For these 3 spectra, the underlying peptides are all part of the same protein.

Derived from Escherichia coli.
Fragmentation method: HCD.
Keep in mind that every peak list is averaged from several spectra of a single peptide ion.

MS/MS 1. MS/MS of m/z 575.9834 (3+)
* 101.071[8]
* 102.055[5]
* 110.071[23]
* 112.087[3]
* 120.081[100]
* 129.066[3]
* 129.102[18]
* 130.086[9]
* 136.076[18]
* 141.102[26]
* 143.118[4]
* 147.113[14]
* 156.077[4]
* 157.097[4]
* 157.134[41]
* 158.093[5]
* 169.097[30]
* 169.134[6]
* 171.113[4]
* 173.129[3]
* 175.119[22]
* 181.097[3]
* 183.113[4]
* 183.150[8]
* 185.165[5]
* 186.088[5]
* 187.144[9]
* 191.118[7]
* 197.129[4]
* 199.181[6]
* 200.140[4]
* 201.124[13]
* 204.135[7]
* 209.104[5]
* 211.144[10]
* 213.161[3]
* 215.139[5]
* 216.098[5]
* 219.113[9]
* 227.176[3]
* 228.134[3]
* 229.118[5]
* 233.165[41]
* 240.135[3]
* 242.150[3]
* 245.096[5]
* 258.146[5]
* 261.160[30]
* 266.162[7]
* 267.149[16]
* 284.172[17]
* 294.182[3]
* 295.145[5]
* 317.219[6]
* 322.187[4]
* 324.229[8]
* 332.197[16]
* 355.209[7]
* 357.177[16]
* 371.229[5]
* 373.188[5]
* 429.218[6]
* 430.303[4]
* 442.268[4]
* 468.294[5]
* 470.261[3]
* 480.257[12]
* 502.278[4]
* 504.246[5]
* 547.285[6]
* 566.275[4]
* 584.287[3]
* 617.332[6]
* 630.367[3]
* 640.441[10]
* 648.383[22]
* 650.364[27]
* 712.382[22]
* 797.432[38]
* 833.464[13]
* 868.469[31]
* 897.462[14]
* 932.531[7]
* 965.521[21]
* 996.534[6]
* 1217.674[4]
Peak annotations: y1 +K 147.113; y2 +H 284.172; y3 +A 355.209; y4 +L 468.294; y6 +PM[Oxidation] 712.382; y8 +GQ 897.462; y9 +V 996.534; b2 +IF 261.160; b3 +A 332.197; b6 +IGD 617.332; y1-H2O 129.102; y1-NH3 130.086; y2-H2O 266.162; y6-CH4SO 648.383; y8-CH4SO 833.464; y9-CH4SO 932.531; y12-CH4SO 1217.674; a2 233.165; int(AIG) 242.150; int(LAH) 322.187; int(AIGD) 357.177; int(PM[Oxidation]LA) 429.218; int(PM[Oxidation]LAH) 566.275; imm. Q 101.071; imm. H 110.071; imm. F 120.081
ID: IFAIGDIVGQPM[Oxidation]LAHK
Confidence: 0.99

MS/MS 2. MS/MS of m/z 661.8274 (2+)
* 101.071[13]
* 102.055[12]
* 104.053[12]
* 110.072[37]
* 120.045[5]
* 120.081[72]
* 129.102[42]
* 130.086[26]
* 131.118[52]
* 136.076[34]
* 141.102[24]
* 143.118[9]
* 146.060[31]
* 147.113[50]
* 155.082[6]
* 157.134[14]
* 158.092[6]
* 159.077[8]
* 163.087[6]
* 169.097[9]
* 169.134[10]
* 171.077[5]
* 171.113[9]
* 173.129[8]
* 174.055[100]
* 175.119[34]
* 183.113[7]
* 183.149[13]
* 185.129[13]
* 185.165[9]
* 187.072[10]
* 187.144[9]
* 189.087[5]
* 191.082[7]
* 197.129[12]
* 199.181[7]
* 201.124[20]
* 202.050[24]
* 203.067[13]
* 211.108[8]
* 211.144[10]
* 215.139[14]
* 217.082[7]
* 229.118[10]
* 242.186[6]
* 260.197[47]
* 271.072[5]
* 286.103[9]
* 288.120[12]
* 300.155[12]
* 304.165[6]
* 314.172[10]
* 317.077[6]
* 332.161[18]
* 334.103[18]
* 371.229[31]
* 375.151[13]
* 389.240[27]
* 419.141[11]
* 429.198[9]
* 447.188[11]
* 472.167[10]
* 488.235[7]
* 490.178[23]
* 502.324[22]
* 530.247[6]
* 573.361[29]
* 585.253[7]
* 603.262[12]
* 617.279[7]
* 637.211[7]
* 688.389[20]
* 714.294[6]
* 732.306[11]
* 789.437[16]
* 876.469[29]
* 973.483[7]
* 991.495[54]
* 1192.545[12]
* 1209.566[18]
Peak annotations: y1 +K 147.113; y2 +L 260.197; y3 +E 389.240; y4 +L 502.324; y5 +A 573.361; y6 +D 688.389; y7 +T 789.437; y8 +S 876.469; y9 +D 991.495; y10 +W[Dioxidation] 1209.566; b2 +IW[Dioxidation] 332.161; b3 +D 447.188; y1-H2O 129.102; y1-NH3 130.086; y2-H2O 242.186; y3-H2O 371.229; y9-H2O 973.483; y10-NH3 1192.545; a2 304.165; int(TDA) 288.120; int(DAL) 300.155; int(ALE) 314.172; int(STDA) 375.151; int(DSTD) 419.141; int(DALE) 429.198; imm. E 102.055
ID: IW[Dioxidation]DSTDALELK
Confidence: 0.99

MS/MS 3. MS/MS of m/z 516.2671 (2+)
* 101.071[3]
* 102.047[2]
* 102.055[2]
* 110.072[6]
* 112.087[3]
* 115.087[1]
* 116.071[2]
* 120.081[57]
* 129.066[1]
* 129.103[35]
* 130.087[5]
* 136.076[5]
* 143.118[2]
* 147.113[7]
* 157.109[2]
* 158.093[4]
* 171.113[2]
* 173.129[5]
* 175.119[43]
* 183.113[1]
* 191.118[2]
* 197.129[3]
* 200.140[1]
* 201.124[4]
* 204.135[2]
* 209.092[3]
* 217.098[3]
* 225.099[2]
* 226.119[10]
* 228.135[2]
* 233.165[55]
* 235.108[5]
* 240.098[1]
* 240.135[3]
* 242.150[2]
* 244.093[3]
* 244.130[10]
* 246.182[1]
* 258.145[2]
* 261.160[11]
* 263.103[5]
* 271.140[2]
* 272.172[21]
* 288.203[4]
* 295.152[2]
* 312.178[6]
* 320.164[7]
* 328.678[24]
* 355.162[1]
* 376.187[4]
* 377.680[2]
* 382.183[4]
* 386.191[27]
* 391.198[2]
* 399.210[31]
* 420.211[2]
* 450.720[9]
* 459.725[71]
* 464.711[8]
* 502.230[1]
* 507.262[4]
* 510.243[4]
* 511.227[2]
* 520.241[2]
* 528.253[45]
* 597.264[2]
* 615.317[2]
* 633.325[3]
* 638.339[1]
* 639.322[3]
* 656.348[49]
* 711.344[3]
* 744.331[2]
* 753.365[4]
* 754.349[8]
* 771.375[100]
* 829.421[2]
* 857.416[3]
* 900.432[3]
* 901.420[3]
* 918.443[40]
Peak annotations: y1 +R 175.119; y2 +H 312.178; y3 +S 399.210; y4 +E 528.253; y5 +K 656.348; y5++ 328.678; y6 +D 771.375; y6++ 386.191; y7 +F 918.443; y7++ 459.725; b2 +IF 261.160; b3 +D 376.187; b5 +KE 633.325; b7 +SH 857.416; y1-H2O 157.109; y1-NH3 158.093; y2-NH3 295.152; y3-NH3 382.183; y4-H2O 510.243; y4-NH3 511.227; y5-H2O 638.339; y5-NH3 639.322; y5-NH3++ 320.164; y6-H2O 753.365; y6-NH3 754.349; y6-NH3++ 377.680; y7-H2O 900.432; y7-NH3 901.420; y7-H2O++ 450.720; b4-NH3++ 244.130; b5-H2O 615.317; b7-H2O++ 420.211; a2 233.165; a7 829.421; precursor-H2O++ 507.262; int(SH) 225.099; int(FD-CO) 235.108; int(KE-H2O) 240.135; int(KE) 258.145; int(FD) 263.103; int(FDK) 391.198; int(FDKE) 520.241; imm. E 102.055; imm. H 110.072; imm. R-NH3 112.087; imm. F 120.081
ID: IFDKESHR
Confidence: 0.99

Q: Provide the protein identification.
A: Dihydrolipoyl dehydrogenase (lpdA, P0A9P0).

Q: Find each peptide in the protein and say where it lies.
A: IWDSTDALELK (162-172), IFAIGDIVGQPMLAHK (308-323), IFDKESHR (400-407).

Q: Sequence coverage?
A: Of the 474 residues in the protein, the peptides cover 35, or 7%.